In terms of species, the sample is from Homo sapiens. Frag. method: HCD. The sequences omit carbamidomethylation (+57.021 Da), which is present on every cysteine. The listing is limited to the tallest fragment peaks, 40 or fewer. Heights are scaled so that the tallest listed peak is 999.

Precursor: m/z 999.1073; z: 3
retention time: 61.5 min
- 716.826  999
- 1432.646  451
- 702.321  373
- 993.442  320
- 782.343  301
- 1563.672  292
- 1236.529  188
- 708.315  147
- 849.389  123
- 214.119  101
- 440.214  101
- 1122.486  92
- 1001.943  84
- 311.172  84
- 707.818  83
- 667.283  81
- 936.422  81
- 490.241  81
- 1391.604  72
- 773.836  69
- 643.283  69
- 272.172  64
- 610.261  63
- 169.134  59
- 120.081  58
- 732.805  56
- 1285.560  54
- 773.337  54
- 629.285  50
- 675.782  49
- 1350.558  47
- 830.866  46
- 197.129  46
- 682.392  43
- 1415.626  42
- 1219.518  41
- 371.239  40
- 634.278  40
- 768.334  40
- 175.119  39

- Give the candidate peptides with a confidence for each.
  1) VNPFGGSHSESWFMPVNEGSFPDWER	confident

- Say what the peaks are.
  175.119 = y1, 490.241 = y3, 702.321 = y5, 849.389 = y6, 936.422 = y7, 993.442 = y8, 1122.486 = y9, 1236.529 = y10, 1391.604 = y24++, 214.119 = b2, 311.172 = b3, 1285.560 = b12, 643.283 = b12++, 1563.672 = b14, 782.343 = b14++, 830.866 = b15++, 1001.943 = b18++, 610.261 = y10-NH3++, 634.278 = b12-H2O++, 707.818 = b13-H2O++, 773.337 = b14-H2O++, 169.134 = PV-CO internal, 197.129 = PV internal, 440.214 = PVNE internal, 120.081 = F immonium, 773.836 = b14-H2O++ M+1